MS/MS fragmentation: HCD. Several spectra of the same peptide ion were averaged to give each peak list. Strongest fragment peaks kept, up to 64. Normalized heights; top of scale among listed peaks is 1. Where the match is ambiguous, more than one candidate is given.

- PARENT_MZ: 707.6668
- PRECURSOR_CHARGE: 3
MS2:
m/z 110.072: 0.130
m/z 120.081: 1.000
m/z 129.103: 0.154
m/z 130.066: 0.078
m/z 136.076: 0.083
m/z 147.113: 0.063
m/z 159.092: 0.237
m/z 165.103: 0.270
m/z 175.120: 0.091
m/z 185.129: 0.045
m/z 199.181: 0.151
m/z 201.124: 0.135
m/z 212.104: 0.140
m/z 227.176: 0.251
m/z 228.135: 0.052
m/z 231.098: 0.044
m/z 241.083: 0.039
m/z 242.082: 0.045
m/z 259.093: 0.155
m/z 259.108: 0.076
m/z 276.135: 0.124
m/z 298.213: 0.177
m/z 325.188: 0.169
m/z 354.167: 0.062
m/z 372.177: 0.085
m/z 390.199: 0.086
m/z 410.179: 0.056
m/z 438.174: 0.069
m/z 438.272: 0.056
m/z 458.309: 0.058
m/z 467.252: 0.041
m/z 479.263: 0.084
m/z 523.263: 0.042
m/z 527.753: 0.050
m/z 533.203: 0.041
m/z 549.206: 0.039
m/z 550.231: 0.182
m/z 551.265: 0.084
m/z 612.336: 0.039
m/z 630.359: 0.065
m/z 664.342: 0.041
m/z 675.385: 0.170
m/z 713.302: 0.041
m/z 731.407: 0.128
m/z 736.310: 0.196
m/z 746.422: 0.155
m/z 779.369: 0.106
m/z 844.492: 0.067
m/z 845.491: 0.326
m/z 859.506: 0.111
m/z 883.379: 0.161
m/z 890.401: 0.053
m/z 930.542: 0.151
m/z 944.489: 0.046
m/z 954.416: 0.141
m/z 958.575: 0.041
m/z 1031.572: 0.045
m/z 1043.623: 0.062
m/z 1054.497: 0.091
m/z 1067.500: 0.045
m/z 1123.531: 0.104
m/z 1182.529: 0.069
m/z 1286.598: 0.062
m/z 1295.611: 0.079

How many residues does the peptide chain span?
Length: 17 residues.

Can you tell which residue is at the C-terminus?
Lysine, i.e. K.

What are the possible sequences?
{"FQGDQHLLDIAFWC[Carbamidomethyl]NEK": "99%"}

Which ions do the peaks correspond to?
{"120.081": "imm. F", "227.176": "int(LL)", "159.092": "imm. W", "736.310": "y5", "550.231": "y4", "883.379": "y6", "129.103": "y1-H2O", "199.181": "int(LL-CO)", "954.416": "y7", "110.072": "imm. H", "276.135": "b2", "1054.497": "b9", "390.199": "y3", "479.263": "int(HLLD)", "1295.611": "y10", "259.108": "b2-NH3", "1182.529": "y9", "438.174": "int(GDQH)", "147.113": "y1", "527.753": "b9(2+)", "1067.500": "y8", "185.129": "int(IA)", "533.203": "y4-NH3", "713.302": "b6"}

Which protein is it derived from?
Cyclic di-GMP binding protein BcsE (bcsE, P37657), residues 176 to 192.

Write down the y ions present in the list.
y1, y3, y4, y5, y6, y7, y8, y9 and y10.

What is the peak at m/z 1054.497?
The peak at m/z 1054.497 is the ion b9, which here means the first 9 residues (FQGDQHLLD), charge 1+.

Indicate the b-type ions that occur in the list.
b2, b6 and b9.